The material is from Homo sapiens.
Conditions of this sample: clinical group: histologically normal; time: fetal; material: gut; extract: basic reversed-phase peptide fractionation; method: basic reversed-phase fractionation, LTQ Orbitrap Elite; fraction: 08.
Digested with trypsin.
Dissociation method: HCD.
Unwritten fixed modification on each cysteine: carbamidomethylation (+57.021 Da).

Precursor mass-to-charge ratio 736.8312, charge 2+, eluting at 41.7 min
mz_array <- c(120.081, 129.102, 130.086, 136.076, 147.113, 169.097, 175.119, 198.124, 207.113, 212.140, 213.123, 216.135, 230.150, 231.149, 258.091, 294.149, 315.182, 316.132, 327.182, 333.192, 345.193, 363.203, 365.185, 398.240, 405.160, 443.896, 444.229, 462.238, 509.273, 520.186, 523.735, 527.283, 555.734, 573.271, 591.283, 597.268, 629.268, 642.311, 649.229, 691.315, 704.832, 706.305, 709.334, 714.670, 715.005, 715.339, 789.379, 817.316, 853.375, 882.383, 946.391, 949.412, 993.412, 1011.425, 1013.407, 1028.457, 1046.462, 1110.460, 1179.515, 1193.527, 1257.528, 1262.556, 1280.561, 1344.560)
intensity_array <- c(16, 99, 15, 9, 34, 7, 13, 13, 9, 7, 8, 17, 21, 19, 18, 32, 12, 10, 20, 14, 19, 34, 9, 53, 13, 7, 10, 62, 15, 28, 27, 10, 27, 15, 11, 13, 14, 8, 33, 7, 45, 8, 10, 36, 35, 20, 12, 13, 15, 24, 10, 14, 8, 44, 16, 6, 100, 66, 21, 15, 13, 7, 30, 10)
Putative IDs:
  KSFPCFDEPAM(ox)K, 0.99
Calculated monoisotopic mass: 1471.6476 Da; Protein: Aminopeptidase N (ANPEP, P15144); Position in protein: 219-230; Species: Homo sapiens
Peak assignments:
1046.462  y9-CH4SO
129.102  y1-H2O
1110.460  y9
462.238  y4
398.240  y4-CH4SO
704.832  p-CH4SO++
1011.425  b8
363.203  b3
147.113  y1
649.229  int(PCFDE)
294.149  y2
1280.561  y11-CH4SO
520.186  int(PCFD)
523.735  y9-CH4SO++
555.734  y9++
882.383  b7
230.150  y2-CH4SO
1179.515  b10
345.193  b3-H2O
216.135  b2
1013.407  y8
120.081  imm. F
1193.527  y10-CH4SO
573.271  y5-H2O
853.375  y7
130.086  y1-NH3
629.268  y10++
949.412  y8-CH4SO
198.124  b2-H2O
405.160  int(FPC)
597.268  y10-CH4SO++
1257.528  y10
789.379  y7-CH4SO
591.283  y5
1344.560  y11
444.229  y4-H2O
527.283  y5-CH4SO
316.132  int(PAM(ox))
365.185  y3
642.311  y6-CH4SO
706.305  y6
993.412  b8-H2O
1262.556  b11-CH4SO